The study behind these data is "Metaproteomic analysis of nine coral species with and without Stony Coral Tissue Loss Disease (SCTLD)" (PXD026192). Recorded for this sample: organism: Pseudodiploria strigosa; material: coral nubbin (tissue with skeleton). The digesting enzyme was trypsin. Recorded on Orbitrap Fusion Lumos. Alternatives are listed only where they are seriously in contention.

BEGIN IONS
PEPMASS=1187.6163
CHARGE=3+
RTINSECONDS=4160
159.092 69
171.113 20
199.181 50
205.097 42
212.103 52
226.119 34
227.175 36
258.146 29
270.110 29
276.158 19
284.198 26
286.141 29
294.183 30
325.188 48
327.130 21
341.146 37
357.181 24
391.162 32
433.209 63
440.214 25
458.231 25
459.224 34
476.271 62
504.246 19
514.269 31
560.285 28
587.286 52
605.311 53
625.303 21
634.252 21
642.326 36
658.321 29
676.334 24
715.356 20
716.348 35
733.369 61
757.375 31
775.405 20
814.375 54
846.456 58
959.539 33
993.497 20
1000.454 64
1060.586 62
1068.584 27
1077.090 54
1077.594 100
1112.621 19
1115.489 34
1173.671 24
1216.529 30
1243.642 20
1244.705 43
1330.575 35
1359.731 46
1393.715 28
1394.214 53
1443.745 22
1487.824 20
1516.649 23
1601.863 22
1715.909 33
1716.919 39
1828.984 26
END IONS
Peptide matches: {"FGLDATAVGDEGGFAPNILNNKDALTLIQESIEK": "99%"}
Modified residues: none
Elemental formula: C157H250N40O54
Theoretical neutral mass: 3559.8046 Da
Precursor mass error: +6.3 ppm
Stretches of unproven order: F1-G2, L3-D4, T6-A7, G9-F14, P16-I18, S31-I32, E33-K34
Identified fragments:
- 171.113: int GL
- 199.181: int IL-CO
- 205.097: b2
- 212.103: int PN
- 227.175: int IL
- 258.146: y2-H2O
- 276.158: y2
- 286.141: int GLD
- 325.188: int PNI
- 391.162: int EGGF
- 433.209: b4
- 476.271: y4
- 504.246: b5
- 587.286: b6-H2O
- 605.311: y5
- 658.321: b7-H2O
- 676.334: b7
- 715.356: y6-H2O
- 716.348: y6-NH3
- 733.369: y6
- 757.375: b8-H2O
- 775.405: b8
- 846.456: y7
- 959.539: y8
- 1060.586: y9
- 1068.584: y19-NH3(2+)
- 1077.090: y19(2+)
- 1077.594: y19(2+) iso1
- 1112.621: y20(2+)
- 1115.489: b12-H2O
- 1173.671: y10
- 1244.705: y11
- 1359.731: y12
- 1393.715: y26(2+)
- 1394.214: y26(2+) iso1
- 1487.824: y13
- 1601.863: y14
- 1715.909: y15
- 1716.919: y15 iso1
- 1828.984: y16